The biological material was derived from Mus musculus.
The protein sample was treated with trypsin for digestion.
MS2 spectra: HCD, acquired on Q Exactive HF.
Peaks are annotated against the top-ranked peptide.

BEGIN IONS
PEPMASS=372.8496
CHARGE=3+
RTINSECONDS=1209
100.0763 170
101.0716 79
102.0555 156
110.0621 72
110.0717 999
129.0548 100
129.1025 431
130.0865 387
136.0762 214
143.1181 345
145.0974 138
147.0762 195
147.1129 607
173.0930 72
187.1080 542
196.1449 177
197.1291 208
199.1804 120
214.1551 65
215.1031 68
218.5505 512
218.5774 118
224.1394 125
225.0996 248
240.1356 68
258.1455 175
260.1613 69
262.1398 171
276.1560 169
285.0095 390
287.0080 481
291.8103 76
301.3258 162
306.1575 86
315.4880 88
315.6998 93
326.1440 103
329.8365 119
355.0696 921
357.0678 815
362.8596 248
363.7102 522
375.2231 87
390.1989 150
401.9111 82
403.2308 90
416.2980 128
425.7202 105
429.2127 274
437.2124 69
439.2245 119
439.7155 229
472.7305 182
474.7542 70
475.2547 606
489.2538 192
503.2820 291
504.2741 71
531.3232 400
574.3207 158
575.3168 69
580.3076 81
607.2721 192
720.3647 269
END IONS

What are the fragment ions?
147.1129,y(1)+
276.1560,y(2)+
375.2231,y(3)+
504.2741,y(4)+
607.2721,y(5)+
720.3647,y(6)+
429.2127,y(7)++
472.7305,y(8)++
315.4880,y(8)+++
173.0930,b(2)+
129.1025,y(1)-H2O+
130.0865,y(1)-NH3+
258.1455,y(2)-H2O+
145.0974,a(2)+
326.1440,int. TSH
102.0555,imm(E)
110.0717,imm(H)

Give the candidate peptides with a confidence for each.
1. ATSHICEVEK, 99%